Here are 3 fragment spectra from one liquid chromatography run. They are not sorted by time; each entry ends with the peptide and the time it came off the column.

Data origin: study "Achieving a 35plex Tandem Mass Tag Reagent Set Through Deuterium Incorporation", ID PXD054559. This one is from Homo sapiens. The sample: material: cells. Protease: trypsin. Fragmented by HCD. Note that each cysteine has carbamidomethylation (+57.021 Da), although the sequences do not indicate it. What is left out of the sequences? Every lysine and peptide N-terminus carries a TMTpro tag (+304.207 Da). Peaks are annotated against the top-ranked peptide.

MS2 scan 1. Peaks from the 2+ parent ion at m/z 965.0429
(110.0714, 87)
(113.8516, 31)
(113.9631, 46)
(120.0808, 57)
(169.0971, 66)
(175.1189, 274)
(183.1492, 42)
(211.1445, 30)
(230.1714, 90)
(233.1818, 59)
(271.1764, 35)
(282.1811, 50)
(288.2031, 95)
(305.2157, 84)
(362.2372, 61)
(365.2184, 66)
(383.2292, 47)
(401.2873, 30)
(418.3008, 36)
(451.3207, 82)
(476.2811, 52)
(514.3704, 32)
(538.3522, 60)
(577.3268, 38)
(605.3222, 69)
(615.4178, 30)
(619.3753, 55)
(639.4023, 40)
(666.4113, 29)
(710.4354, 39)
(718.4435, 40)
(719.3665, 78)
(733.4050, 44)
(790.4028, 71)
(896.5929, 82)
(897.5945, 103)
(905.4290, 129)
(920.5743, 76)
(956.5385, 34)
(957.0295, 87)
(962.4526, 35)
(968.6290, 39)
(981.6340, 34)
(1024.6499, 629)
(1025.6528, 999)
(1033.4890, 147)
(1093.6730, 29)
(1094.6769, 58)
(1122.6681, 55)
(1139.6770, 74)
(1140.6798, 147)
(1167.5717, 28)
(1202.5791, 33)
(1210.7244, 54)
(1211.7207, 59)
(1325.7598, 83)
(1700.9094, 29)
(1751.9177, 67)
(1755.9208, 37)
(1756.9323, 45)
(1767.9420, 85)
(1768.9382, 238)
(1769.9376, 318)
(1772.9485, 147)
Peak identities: y1 at 175.1189, y2 at 288.2031, y3 at 401.2873, y4 at 514.3704, y5 at 615.4178, y8 at 896.5929, y10 at 1024.6499, y11 at 1139.6770, y12 at 1210.7244, b1 at 362.2372, b2 at 476.2811, b3 at 605.3222, b4 at 719.3665, b5 at 790.4028, b6 at 905.4290, b7 at 962.4526, b8 at 1033.4890, y2-NH3 at 271.1764, a3 at 577.3268, parent-NH3 2+ at 956.5385, internal PAI at 282.1811, internal PAIT at 383.2292, cleaved tag at 305.2157, y12 iso1 at 1211.7207
Sequences that fit:
  GNENAN(deam)GAPAITLLIR | 0.99
Eluted at 72.9 min

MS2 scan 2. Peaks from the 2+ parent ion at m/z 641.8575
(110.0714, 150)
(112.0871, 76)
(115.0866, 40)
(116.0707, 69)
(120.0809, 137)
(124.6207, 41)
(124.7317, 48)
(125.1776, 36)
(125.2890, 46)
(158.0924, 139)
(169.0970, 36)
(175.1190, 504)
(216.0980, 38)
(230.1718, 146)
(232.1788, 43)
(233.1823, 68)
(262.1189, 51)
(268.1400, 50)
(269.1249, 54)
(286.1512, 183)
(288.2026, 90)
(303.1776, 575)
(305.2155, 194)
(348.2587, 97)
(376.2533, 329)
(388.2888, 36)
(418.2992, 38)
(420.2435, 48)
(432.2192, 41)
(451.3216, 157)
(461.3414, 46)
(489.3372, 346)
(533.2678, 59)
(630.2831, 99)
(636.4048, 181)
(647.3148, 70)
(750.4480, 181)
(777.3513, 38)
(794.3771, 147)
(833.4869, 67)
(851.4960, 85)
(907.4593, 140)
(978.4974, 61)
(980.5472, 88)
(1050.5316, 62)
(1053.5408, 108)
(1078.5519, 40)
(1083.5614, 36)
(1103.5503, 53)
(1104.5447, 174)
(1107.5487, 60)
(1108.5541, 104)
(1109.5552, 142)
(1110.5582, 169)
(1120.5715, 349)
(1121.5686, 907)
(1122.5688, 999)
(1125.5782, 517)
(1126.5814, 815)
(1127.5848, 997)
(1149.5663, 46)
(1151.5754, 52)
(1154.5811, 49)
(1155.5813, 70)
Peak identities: y1 at 175.1190, y2 at 303.1776, y3 at 432.2192, y4 at 533.2678, y5 at 647.3148, y6 at 794.3771, y7 at 907.4593, b1 at 376.2533, b2 at 489.3372, b3 at 636.4048, b4 at 750.4480, b5 at 851.4960, b6 at 980.5472, y1-NH3 at 158.0924, y2-NH3 at 286.1512, y5-NH3 at 630.2831, y6-NH3 at 777.3513, b5-H2O at 833.4869, a1 at 348.2587, a2 at 461.3414, imm(R-NH3) at 112.0871, imm(F) at 120.0809, cleaved tag at 305.2155
Sequences that fit:
  AIFNTEQR | 0.85
  ALFNTEQR | 0.10
I/L variants: identical fragment masses.
Eluted at 26.6 min

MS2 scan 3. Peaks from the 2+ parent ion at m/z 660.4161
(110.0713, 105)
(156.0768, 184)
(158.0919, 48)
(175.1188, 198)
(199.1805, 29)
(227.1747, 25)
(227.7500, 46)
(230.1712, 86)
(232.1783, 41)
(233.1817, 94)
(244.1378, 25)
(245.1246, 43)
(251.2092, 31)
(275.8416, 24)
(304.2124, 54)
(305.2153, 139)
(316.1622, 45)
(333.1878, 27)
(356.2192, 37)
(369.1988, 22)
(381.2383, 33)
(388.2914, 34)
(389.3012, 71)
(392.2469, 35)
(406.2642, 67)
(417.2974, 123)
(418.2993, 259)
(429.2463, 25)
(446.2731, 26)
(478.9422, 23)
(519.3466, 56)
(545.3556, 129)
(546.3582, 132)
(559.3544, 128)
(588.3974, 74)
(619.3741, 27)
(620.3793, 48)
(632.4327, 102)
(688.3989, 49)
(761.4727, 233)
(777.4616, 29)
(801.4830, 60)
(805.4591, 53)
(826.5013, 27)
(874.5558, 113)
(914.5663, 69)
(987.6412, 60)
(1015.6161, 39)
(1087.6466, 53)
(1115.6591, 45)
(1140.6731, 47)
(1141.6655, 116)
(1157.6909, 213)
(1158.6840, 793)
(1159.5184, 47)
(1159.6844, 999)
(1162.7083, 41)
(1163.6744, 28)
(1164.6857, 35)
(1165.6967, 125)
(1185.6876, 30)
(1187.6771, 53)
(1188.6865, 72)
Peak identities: y1 at 175.1188, y3 at 333.1878, y4 at 446.2731, y5 at 559.3544, y6 at 688.3989, y7 at 801.4830, y8 at 914.5663, b1 at 406.2642, b2 at 519.3466, b3 at 632.4327, b4 at 761.4727, b5 at 874.5558, b6 at 987.6412, y1-NH3 at 158.0919, y2-H2O at 244.1378, y2-NH3 at 245.1246, y3-NH3 at 316.1622, y4-NH3 at 429.2463, internal LIE at 356.2192, cleaved tag at 305.2153
Sequences that fit:
  TLIEILASR | 0.99
Eluted at 83.1 min